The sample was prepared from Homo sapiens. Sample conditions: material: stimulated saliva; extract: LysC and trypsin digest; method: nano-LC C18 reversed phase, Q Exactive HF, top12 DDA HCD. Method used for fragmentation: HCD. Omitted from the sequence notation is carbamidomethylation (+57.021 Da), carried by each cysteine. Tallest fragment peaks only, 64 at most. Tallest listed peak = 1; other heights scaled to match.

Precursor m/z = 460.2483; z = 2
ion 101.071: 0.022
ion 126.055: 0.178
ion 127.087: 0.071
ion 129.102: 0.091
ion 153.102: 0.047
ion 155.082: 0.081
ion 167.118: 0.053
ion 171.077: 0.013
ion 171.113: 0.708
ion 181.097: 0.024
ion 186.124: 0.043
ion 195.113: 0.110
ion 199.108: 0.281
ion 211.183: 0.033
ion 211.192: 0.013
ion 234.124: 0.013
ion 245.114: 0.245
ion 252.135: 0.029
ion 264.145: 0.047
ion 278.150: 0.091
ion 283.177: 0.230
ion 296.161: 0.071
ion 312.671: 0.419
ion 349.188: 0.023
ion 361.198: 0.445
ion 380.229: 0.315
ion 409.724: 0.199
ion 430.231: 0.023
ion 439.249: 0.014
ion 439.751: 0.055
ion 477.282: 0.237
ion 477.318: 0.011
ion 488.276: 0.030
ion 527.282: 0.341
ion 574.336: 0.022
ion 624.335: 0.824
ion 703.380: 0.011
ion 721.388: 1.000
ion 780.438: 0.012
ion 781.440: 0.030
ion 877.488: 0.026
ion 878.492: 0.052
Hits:
1) TPPPPGKPE, probability 0.99
Error: +1.0 ppm
Share of listed intensity explained: 90%
Measured neutral mass: 918.482 Da
Annotation:
y7 721.388
y6 624.335
a2 171.113
y7++ 361.198
y6++ 312.671
y5 527.282
int PPGK 380.229
b2 199.108
y2 245.114
int PPPGK 477.282
int PGK 283.177
y8++ 409.724
int PP 195.113
b3-H2O 278.150
int PG 155.082
int PG-CO 127.087
b3 296.161
int PP-CO 167.118
y5++ 264.145
int GK 186.124
int PPG 252.135
b2-H2O 181.097
int PPPG 349.188
y4 430.231
int PPPPGK 574.336
y7-H2O 703.380